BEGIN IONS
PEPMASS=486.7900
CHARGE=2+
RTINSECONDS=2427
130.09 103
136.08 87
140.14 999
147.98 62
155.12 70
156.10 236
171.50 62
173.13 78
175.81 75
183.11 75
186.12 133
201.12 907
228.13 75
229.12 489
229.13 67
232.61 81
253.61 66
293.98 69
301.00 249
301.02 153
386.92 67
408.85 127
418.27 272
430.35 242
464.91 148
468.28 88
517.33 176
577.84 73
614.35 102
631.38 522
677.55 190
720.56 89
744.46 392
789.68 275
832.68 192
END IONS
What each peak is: 418.27 is y3, 517.33 is y4, 631.38 is y5, 744.46 is y6, 229.12 is b2, 130.09 is y1-NH3, 614.35 is y5-NH3, 201.12 is a2, 228.13 is int(IN)
What it could be: {"DLINVAK[Lactyl]K": "75%", "DLINVAKK[Lactyl]": "15%"}
Precursor neutral mass: 971.565 Da

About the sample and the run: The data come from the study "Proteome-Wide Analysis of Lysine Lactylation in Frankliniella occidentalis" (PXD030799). The sample is from Frankliniella sp. BIOUG14947-G11. Experimental condition: material: whole insect; extract: anti-lactyllysine immunoaffinity enrichment. The proteins were cleaved with trypsin. The measurements used Q Exactive HF as the mass spectrometer and HCD for fragmentation.